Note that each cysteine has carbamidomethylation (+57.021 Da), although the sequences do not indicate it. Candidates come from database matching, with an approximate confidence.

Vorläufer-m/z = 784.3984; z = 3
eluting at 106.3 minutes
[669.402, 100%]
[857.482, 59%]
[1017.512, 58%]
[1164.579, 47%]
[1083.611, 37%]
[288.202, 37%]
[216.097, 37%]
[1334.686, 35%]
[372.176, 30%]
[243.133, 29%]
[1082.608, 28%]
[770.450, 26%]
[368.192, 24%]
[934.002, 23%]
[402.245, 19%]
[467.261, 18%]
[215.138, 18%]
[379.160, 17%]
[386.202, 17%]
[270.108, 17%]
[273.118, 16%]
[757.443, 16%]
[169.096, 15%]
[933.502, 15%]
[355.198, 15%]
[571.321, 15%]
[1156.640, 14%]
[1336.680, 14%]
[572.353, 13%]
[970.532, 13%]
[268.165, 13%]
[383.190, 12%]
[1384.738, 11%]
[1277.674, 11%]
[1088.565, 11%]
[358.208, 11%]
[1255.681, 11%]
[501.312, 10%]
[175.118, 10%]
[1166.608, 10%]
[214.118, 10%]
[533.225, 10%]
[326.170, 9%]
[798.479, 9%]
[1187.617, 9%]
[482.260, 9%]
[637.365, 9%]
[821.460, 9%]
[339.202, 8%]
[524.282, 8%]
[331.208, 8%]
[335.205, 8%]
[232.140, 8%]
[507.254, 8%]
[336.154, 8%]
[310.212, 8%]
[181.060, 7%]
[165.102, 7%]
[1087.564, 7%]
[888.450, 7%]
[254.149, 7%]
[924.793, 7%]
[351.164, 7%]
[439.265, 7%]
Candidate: SQYATPGVNVGLFCSTPAVAVGR [very strong, 99%]
Chemical formula: C103H163N29O32S
Calculated mass: 2350.1740 Da
Mass error: -0.3 ppm
Bond coverage: 13 of 22
Taxon: Mytilus edulis
Observed mass: 2350.173 Da
Residues the ladder does not order: S1-Q2, A4-G11, F13-C14
Interpreted peaks: y1 at 175.118 | y2 at 232.140 | y3 at 331.208 | y4 at 402.245 | y5 at 501.312 | y6 at 572.353 | y7 at 669.402 | y7(2+) at 335.205 | y8 at 770.450 | y9 at 857.482 | y11 at 1164.579 | y12 at 1277.674 | b2 at 216.097 | b3 at 379.160 | a3 at 351.164 | int. PA at 169.096 | int. VN at 214.118 | int. PGV at 254.149 | int. PAV at 268.165 | int. YAT at 336.154 | int. PAVA at 339.202 | int. TPGV at 355.198 | int. PGVN at 368.192 | int. PGVNV at 467.261 | int. PGVNVG at 524.282

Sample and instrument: Sampled organism(s): Mytilus edulis. The sample: material: digestive gland mitochondria; extract: phosphoprotein enrichment; treatment: hypoxia-reoxygenation (10 min anoxia, 15 min reoxygenation). Digested with trypsin. The instrument used was Q Exactive.